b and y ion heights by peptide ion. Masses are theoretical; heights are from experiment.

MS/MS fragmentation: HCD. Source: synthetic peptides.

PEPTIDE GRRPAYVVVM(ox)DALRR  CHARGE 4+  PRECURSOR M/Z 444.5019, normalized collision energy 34
(166.114 1%)[y2++] (175.119 26%)[y1] (185.619 7%)[b3++]
(222.656 2%)[y3++] (258.174 100%)[y4++] (269.664 2%)[b5++]
(315.688 4%)[y5++] (331.220 2%)[y2] (351.196 6%)[b6++]
(370.231 3%)[b3] (389.205 1%)[y6++] (400.730 18%)[b7++]
(438.740 6%)[y7++] (450.264 37%)[b8++] (488.274 15%)[y8++]
(499.798 19%)[b9++] (515.341 2%)[y4] (521.293 13%)[y13+++]
(534.296 1%)[b14+++] (537.808 5%)[y9++] (538.321 2%)[b5]
(573.316 2%)[b10++] (619.340 1%)[y10++] (630.830 7%)[b11++]

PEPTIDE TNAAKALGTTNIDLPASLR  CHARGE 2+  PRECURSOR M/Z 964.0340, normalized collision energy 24
(175.119 24%)[y1] (216.098 16%)[b2] (287.135 36%)[b3]
(358.172 41%)[b4] (486.267 18%)[b5] (543.325 60%)[y5]
(557.304 44%)[b6] (656.409 64%)[y6] (670.388 68%)[b7]
(727.410 16%)[b8] (771.436 21%)[y7] (785.452 35%)[y15++]
(828.457 14%)[b9] (856.489 17%)[y17++] (884.520 9%)[y8]
(998.563 10%)[y9] (1099.611 25%)[y10] (1156.632 14%)[b12]
(1200.658 23%)[y11] (1257.680 100%)[y12] (1271.659 23%)[b13]
(1370.764 36%)[y13] (1384.743 25%)[b14] (1441.801 55%)[y14]
(1569.896 13%)[y15]

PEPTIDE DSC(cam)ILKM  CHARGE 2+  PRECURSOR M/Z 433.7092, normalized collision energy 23
(150.058 84%)[y1] (203.066 47%)[b2] (278.153 100%)[y2]
(332.680 72%)[y5++] (359.184 12%)[b6++] (363.097 51%)[b3]
(376.196 22%)[y6++] (391.237 65%)[y3] (476.181 68%)[b4]
(504.321 65%)[y4] (589.265 50%)[b5] (664.352 88%)[y5]
(717.360 7%)[b6] (751.384 5%)[y6]

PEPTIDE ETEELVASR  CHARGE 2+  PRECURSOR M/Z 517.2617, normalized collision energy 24
(175.119 4%)[y1] (231.098 12%)[b2] (262.151 22%)[y2]
(333.188 100%)[y3] (360.140 4%)[b3] (402.217 3%)[y7++]
(432.257 89%)[y4] (452.740 3%)[y8++] (489.183 5%)[b4]
(545.341 55%)[y5] (602.267 5%)[b5] (674.383 34%)[y6]
(701.335 3%)[b6] (803.426 36%)[y7] (904.473 3%)[y8]

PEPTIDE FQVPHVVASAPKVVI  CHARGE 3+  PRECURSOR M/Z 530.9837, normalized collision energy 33
(132.102 21%)[y1] (231.170 24%)[y2] (276.134 100%)[b2]
(278.197 6%)[y5++] (305.161 38%)[b5++] (330.239 2%)[y3]
(354.695 28%)[b6++] (375.203 16%)[b3] (404.229 9%)[b7++]
(439.748 3%)[b8++] (472.255 2%)[b4] (518.782 3%)[b10++]
(555.386 40%)[y5] (560.348 11%)[y11++] (608.874 20%)[y12++]
(609.314 29%)[b5] (626.424 6%)[y6] (658.408 10%)[y13++]
(680.890 5%)[b13++] (708.383 14%)[b6] (713.456 13%)[y7]
(730.425 4%)[b14++] (784.493 20%)[y8] (807.451 5%)[b7]
(878.488 3%)[b8] (883.561 20%)[y9] (965.520 4%)[b9]
(982.630 7%)[y10] (1036.557 13%)[b10] (1119.688 4%)[y11]
(1216.741 3%)[y12]

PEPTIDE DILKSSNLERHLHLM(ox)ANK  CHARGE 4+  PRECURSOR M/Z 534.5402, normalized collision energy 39
(147.113 100%)[y1] (229.118 97%)[b2] (261.156 40%)[y2]
(332.193 30%)[y3] (365.189 16%)[y6++] (479.228 22%)[y4]
(515.283 19%)[b13+++] (526.944 5%)[y13+++] (555.955 25%)[y14+++]
(568.311 8%)[y9++] (592.312 31%)[y5] (598.653 21%)[y15+++]
(601.989 8%)[b15+++] (636.348 23%)[y16+++] (644.361 36%)[b6]
(647.349 17%)[b11++] (703.891 28%)[b12++] (729.371 27%)[y6]
(772.421 19%)[b13++] (789.912 14%)[y13++] (833.428 42%)[y14++]
(842.455 7%)[y7]

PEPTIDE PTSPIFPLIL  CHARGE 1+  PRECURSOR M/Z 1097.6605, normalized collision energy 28
(199.108 3%)[b2] (245.186 9%)[y2] (286.140 16%)[b3]
(383.193 6%)[b4] (455.323 57%)[y4] (496.277 43%)[b5]
(602.391 39%)[y5] (643.345 100%)[b6] (740.398 13%)[b7]
(812.528 24%)[y7] (853.482 33%)[b8] (899.560 7%)[y8]
(966.566 32%)[b9]

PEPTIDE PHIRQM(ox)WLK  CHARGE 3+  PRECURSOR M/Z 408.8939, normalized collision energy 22
(147.113 17%)[y1] (235.119 28%)[b2] (439.239 6%)[y6++]
(483.242 28%)[b7++] (495.781 78%)[y7++] (539.784 22%)[b8++]
(564.311 100%)[y8++]

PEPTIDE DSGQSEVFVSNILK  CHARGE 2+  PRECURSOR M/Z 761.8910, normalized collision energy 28
(147.113 12%)[y1] (203.066 25%)[b2] (260.088 3%)[b3]
(260.197 18%)[y2] (373.281 7%)[y3] (388.146 30%)[b4]
(475.178 16%)[b5] (487.324 13%)[y4] (574.356 58%)[y5]
(604.221 15%)[b6] (632.351 3%)[y11++] (660.862 2%)[y12++]
(673.424 38%)[y6] (703.289 16%)[b7] (820.493 100%)[y7]
(850.358 7%)[b8] (919.561 56%)[y8] (949.426 5%)[b9]
(1048.604 32%)[y9] (1135.636 73%)[y10] (1320.716 3%)[y12]

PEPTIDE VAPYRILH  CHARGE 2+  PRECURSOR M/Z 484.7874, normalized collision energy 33
(156.077 74%)[y1] (171.113 13%)[b2] (269.161 4%)[y2]
(351.208 2%)[y5++] (382.245 2%)[y3] (399.735 100%)[y6++]
(435.253 21%)[y7++] (538.346 5%)[y4] (587.330 3%)[b5]
(700.414 3%)[b6] (701.409 15%)[y5] (798.462 67%)[y6]
(813.498 7%)[b7] (869.499 10%)[y7]